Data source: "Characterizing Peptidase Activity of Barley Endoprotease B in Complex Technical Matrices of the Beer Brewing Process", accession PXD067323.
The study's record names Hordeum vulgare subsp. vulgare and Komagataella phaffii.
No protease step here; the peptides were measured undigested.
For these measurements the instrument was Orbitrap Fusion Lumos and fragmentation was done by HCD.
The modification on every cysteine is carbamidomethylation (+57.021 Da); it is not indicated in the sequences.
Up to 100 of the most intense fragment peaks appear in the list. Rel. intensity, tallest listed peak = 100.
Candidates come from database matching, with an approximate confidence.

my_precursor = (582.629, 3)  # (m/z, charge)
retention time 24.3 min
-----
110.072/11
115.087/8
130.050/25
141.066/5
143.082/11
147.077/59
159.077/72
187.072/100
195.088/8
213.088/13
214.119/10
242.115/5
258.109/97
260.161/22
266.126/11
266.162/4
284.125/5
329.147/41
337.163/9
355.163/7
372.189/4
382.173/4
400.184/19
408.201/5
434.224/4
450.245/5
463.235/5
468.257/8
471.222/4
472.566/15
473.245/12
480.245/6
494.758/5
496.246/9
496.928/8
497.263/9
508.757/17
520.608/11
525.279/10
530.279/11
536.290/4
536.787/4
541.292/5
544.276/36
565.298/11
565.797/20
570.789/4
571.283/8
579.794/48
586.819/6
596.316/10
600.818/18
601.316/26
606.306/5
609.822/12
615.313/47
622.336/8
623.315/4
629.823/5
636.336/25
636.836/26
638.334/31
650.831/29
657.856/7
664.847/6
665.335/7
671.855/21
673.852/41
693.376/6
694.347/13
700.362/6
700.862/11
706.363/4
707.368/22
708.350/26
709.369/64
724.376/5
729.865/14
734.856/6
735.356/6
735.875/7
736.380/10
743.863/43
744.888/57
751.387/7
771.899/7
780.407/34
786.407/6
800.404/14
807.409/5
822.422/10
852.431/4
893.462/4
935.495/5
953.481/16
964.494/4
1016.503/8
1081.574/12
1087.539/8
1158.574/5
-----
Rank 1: DAAAAAGHKTQQAGHAIQ
Posterior probability: 99%
Modified residues: none | Monoisotopic mass: 1744.8605 Da | Intensity explained: 65% | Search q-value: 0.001 | Observed mass: 1744.865 Da | Order not fixed by the main ion series: D1-A2
Fragment annotation: immonium H = 110.072, int AA-CO = 115.087, y1-NH3 = 130.050, int AA = 143.082, y1 = 147.077, a2 = 159.077, b2 = 187.072, int GH = 195.088, int AAA = 214.119, b3 = 258.109, y2 = 260.161, int AGH = 266.126, int HK = 266.162, b4 = 329.147, int AAGH = 337.163, a5 = 372.189, b5-H2O = 382.173, b5 = 400.184, y4-H2O = 450.245, y4 = 468.257, b6 = 471.222, y15+++ = 496.928, y15+++ iso1 = 497.263, y16+++ = 520.608, y5 = 525.279, y10++ = 541.292, y6 = 596.316, y11-H2O++ = 600.818, y11-H2O++ iso1 = 601.316, y11++ = 609.822, y12-NH3++ = 629.823, y12++ = 638.334, y13-H2O++ = 664.847, y13-NH3++ = 665.335, y13++ = 673.852, y14-H2O++ = 700.362, y14-NH3++ = 700.862, b15++ = 708.350, y14++ = 709.369, y7 = 724.376, b16-H2O++ = 734.856, b16-NH3++ = 735.356, y15-NH3++ = 736.380, b16++ = 743.863, y15++ = 744.888, y16-NH3++ = 771.899, y16++ = 780.407, b17++ = 800.404, y17-NH3++ = 807.409, y8 = 852.431, y9 = 953.481, y10 = 1081.574